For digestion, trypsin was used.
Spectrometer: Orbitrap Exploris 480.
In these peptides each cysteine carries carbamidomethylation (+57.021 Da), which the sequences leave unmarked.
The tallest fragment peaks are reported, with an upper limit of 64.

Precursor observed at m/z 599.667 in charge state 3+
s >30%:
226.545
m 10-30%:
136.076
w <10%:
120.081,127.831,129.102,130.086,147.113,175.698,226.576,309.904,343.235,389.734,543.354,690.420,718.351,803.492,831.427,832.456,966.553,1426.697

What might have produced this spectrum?
IKSMEEIYLFSLPVK
Confidence: secure, 99%

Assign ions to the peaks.
imm. Y at 136.076 | y3+ at 343.235 | y6+ at 690.420 | imm. F at 120.081 | y1-H2O+ at 129.102 | b7+ at 831.427 | b6+ at 718.351 | y1+ at 147.113 | y5+ at 543.354 | y7+ at 803.492 | y8+ at 966.553 | y1-NH3+ at 130.086